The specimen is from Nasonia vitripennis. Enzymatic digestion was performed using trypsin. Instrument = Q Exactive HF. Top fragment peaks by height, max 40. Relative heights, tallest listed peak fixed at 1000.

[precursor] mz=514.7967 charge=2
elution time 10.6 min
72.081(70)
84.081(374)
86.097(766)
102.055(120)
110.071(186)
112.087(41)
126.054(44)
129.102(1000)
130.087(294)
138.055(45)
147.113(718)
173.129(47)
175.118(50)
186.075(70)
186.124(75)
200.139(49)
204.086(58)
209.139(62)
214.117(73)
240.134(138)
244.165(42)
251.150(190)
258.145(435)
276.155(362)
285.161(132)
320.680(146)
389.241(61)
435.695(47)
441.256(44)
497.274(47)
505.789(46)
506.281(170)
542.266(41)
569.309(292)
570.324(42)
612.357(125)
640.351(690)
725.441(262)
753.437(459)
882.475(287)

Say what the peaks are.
{"y1 +K": 147.11, "y2 +E": 276.16, "y3 +I": 389.24, "b5": 441.26, "b6 +Q": 569.31, "b6++": 285.16, "b7 +A": 640.35, "b7++": 320.68, "b8 +I": 753.44, "b9 +E": 882.48, "y1-H2O": 129.10, "y1-NH3": 130.09, "y2-H2O": 258.15, "y5-H2O": 570.32, "a7": 612.36, "a8": 725.44, "parent-H2O++": 505.79, "parent-NH3++": 506.28, "internal-AAA": 214.12, "Imm-K-NH3": 84.08, "Imm-L/I": 86.10, "Imm-E": 102.06, "Imm-R-NH3": 112.09}

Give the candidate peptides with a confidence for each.
- RAAAAQAIEK	almost certain, 99%

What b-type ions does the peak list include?
b5, b6, b7, b8 and b9.

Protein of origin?
Glutamine synthetase (A0A7M7T9S9), residues 158 to 167.

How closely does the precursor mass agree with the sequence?
The computed m/z is 514.7960; the error is therefore +1.4 ppm.